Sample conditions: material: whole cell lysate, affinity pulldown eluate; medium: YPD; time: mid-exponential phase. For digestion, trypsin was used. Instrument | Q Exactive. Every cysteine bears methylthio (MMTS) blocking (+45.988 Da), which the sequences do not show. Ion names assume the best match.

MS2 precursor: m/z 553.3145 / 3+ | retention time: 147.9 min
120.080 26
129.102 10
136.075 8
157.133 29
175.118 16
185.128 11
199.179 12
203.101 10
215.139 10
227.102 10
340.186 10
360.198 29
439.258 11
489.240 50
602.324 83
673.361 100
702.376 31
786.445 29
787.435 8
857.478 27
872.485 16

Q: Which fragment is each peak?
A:
y1 +R: 175.118
y3 +NA: 360.198
y4 +E: 489.240
y5 +I: 602.324
y6 +A: 673.361
y7 +L: 786.445
y8 +A: 857.478
b6: 702.376
b8 +VA: 872.485
internal AL-CO: 157.133
internal AL: 185.128
internal PE: 227.102
internal PEI: 340.186
immonium F: 120.080

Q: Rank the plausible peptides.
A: SKFPEIVALAIENAR
Probability correct: 99%

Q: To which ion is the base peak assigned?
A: The peak at m/z 673.361 is y6: the last 6 residues (AIENAR), charge 1+.

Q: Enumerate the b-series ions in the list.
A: b6 and b8.

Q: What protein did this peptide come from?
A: U3 small nucleolar RNA-associated protein 21 (UTP21, Q06078), residues 409 to 423.

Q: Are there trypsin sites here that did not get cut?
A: Number missed: 1, directly after K2.